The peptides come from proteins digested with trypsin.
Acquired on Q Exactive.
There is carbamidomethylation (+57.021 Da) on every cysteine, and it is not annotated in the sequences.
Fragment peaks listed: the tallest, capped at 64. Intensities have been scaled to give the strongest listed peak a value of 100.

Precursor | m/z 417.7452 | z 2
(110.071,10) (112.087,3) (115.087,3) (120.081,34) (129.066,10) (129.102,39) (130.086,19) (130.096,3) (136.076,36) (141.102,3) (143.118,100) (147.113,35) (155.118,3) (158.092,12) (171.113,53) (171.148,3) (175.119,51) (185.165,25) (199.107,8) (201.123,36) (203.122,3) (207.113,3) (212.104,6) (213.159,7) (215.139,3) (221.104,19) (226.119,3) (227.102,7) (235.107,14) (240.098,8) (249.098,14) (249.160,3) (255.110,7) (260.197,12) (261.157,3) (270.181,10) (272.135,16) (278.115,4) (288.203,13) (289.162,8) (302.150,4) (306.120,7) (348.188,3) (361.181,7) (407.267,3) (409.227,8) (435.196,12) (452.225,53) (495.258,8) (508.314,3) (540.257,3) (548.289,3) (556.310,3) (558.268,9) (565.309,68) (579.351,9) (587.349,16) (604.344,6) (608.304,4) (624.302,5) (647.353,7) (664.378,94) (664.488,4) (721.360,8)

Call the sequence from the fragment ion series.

Converting the precursor at m/z 417.7452 (2+) to neutral mass gives 833.476 Da.

We read the y series from the C-terminus, starting from water plus a proton (19.018):
y1 175.119: +156.101 = R
y2 289.162: +114.043 = N
y3 452.225: +163.063 = Y
y4 565.309: +113.084 = L/I
y5 664.378: +99.069 = V
Step from the final y ion to the whole peptide (MH+): 170.11 = tentatively A + V, or G + L/I, order unknown

Take a proton (1.007) as the start and read the b series from the N-terminus:
b2 171.113: +170.106 = tentatively A + V, or G + L/I, order unknown
b3 270.181: +99.068 = V

These steps get as far as (170.106 Da)VLYNR, leaving the gaps open. L is written for L/I.

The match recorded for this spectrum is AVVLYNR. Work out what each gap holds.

- AV: calculated 170.106, observed 170.106
The whole peptide comes to 833.476 Da, against 833.476 measured.

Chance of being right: 0.98
Assignments: 112.087 = imm. R-NH3 | 136.076 = imm. Y | 143.118 = a2 | 158.092 = y1-NH3 | 171.113 = b2 | 175.119 = y1 | 185.165 = internal VL-CO | 213.159 = internal VL | 270.181 = b3 | 272.135 = y2-NH3 | 278.115 = internal YN | 289.162 = y2 | 435.196 = y3-NH3 | 452.225 = y3 | 565.309 = y4 | 647.353 = y5-NH3 | 664.378 = y5